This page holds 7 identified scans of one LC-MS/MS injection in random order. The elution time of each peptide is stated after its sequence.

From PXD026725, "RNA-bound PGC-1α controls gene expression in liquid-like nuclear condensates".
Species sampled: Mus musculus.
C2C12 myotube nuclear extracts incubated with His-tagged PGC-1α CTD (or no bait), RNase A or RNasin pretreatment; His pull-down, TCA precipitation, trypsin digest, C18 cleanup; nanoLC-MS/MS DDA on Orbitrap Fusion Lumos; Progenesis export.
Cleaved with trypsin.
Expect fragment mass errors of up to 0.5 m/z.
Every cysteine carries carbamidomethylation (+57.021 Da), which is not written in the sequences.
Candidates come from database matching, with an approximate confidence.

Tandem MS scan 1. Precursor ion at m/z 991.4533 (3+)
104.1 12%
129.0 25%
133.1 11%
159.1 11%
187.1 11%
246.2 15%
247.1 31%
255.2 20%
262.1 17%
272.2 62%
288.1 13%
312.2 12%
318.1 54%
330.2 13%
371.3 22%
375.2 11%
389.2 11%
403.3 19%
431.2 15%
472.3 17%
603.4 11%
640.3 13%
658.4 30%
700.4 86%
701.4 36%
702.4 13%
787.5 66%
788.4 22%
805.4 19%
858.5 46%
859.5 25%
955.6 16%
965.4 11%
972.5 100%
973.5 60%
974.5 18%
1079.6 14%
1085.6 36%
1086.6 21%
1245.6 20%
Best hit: MDAIKVFCNMETGETCINASPMTVPR
Probability correct: 0.99
Close rivals: -
Peak labels: y2 272.2; y3 371.3; y4 472.3; y5 603.4; y6 700.4; y7 787.5; y8 858.5; y9 972.5; y10 1085.6; y11 1245.6; b2 247.1; b3 318.1; b4 431.2; b6 658.4; b6 2+ 330.2; b7 805.4; b8 965.4; b9 1079.6; y2-NH3 255.2; b6-H2O 640.3; b7 2+ or a4 403.3; imm(M) 104.1; y6 M+1 701.4; y8 M+1 859.5; y9 M+1 973.5; y10 M+1 1086.6
tR = 62.4 min

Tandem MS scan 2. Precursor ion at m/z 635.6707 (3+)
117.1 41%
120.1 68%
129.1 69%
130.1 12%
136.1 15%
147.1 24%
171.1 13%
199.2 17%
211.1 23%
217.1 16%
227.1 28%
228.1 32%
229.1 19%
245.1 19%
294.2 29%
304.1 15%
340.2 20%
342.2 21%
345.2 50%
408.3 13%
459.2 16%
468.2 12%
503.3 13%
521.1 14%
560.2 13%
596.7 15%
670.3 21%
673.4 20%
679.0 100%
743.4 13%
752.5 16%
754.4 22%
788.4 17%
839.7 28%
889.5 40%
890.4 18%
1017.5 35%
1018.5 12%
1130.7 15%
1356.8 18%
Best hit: VQSSFPEIKTDITNPTK
Probability correct: 0.99
Close rivals: -
Peak labels: y1 147.1; y3 345.2; y4 459.2; y5 560.2; y6 673.4; y7 788.4; y8 889.5; y9 1017.5; y9 3+ 340.2; y10 1130.7; y12 1356.8; y12 2+ 679.0; y13 2+ 752.5; y15 2+ 839.7; b2 228.1; y1-H2O 129.1; y13-H2O 2+ 743.4; b2-NH3 211.1; y12-NH3 2+ or y12-H2O 2+ 670.3; imm(F) 120.1; y8 M+1 890.4; y9 M+1 1018.5
tR = 52.5 min

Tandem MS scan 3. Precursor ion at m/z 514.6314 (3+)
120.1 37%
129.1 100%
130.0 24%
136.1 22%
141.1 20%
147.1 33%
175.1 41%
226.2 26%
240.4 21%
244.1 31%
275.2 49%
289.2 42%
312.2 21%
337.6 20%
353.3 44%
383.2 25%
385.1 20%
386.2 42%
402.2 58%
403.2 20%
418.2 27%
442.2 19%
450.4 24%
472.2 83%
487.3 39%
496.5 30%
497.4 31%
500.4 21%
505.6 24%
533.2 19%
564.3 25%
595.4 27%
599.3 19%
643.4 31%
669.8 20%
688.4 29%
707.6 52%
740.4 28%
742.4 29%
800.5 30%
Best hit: GAPERPPPPKLPASK
Probability correct: 0.99
Close rivals: -
Peak labels: y1 147.1; y4 402.2; y6 643.4; y7 740.4; y9 3+ 312.2; y13 2+ 707.6; y13 3+ 472.2; b3 226.2; b7 2+ 353.3; b9 2+ 450.4; b7-NH3 688.4; b2 or y1-H2O 129.1; y4 M+1 403.2
tR = 30.3 min

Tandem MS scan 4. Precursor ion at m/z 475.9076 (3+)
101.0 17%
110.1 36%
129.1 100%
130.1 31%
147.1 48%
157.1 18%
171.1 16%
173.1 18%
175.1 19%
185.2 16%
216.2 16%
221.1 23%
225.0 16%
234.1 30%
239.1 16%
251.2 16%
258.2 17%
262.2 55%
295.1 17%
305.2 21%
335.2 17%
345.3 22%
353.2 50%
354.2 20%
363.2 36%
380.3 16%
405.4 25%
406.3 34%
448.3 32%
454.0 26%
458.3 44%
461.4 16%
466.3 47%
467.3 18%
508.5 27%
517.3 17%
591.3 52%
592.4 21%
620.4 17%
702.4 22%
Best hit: NTHLPGSQGQTASK
Probability correct: 0.99
Close rivals: -
Peak labels: y1 147.1; y2 234.1; y3 305.2; y4 406.3; y6 591.3; b3 353.2; b4 466.3; b6 620.4; y1-H2O 129.1; y5-NH3 517.3; y7-NH3 702.4; b3-H2O 335.2; b4-H2O 448.3; b7-H2O 2+ 345.3; b2 or y2-H2O 216.2; imm(H) 110.1; b4 M+1 467.3; y6 M+1 592.4
tR = 19.3 min

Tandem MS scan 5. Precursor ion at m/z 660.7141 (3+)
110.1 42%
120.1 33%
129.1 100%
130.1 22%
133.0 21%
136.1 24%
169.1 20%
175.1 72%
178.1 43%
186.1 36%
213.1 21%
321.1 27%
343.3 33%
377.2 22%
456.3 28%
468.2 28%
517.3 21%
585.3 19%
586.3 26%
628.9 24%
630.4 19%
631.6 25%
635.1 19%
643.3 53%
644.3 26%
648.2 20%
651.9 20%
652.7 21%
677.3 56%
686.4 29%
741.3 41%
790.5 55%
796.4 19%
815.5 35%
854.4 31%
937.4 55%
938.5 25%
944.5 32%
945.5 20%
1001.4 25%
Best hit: GKLHVLLFKEETEIPAR
Probability correct: 0.99
Close rivals: -
Peak labels: y1 175.1; y3 343.3; y4 456.3; y5 585.3; y6 686.4; y7 815.5; y8 944.5; b2 186.1; b11 2+ 648.2; b2-NH3 169.1; b5-H2O 517.3; b6-H2O 630.4; imm(H) 110.1; imm(F) 120.1; y8 M+1 945.5
tR = 52.3 min

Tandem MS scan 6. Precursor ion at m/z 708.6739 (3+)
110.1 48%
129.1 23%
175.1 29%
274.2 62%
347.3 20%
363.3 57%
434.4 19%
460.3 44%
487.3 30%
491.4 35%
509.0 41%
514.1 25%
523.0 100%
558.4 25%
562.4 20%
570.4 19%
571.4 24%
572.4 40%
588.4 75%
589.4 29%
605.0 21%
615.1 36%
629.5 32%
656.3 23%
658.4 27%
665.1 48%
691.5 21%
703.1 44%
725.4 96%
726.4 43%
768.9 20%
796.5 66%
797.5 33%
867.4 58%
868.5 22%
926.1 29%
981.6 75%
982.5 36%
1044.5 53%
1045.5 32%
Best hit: KREEDEEGAVNAAHQGEVR
Probability correct: 0.99
Close rivals: -
Peak labels: y1 175.1; y2 274.2; y4 460.3; y5 588.4; y6 725.4; y6 2+ 363.3; y7 796.5; y8 867.4; y8 2+ 434.4; y9 981.6; y9 2+ 491.4; y12 2+ 605.0; b5 658.4; b8 2+ 487.3; b9 1044.5; b9 2+ 523.0; b10 2+ 572.4; b11 2+ 629.5; b12 2+ 665.1; b14 2+ 768.9; b17 2+ 926.1; y5-H2O 570.4; b9-H2O 2+ 514.1; b13-H2O 2+ 691.5; y5-NH3 or y16 3+ 571.4; prec-H2O 3+ 703.1; imm(H) 110.1; y5 M+1 589.4; y6 M+1 726.4; y7 M+1 797.5; y8 M+1 868.5; y9 M+1 982.5; b9 M+1 1045.5
tR = 21.2 min

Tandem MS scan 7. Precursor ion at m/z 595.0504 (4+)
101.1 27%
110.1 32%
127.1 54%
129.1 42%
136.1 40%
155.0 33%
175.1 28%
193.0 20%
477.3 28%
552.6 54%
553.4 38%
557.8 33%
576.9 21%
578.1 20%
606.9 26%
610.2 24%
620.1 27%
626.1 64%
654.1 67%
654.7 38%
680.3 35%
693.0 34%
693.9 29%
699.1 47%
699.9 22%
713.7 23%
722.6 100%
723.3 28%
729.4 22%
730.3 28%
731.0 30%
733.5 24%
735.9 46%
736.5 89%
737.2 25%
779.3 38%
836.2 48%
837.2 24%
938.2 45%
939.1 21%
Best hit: GPQGYGFNLHSDKSRPGQYIR
Probability correct: 0.99
Close rivals: -
Peak labels: y1 175.1; y6 733.5; y10 2+ 610.2; y11 2+ 654.1; y12 2+ 722.6; y13 2+ 779.3; y14 2+ 836.2; y14 3+ 557.8; y15 3+ 606.9; y16 2+ 938.2; y16 3+ 626.1; y17 3+ 680.3; y18 3+ 699.1; b2 155.0; a2 127.1; imm(H) 110.1; imm(Y) 136.1
tR = 41.2 min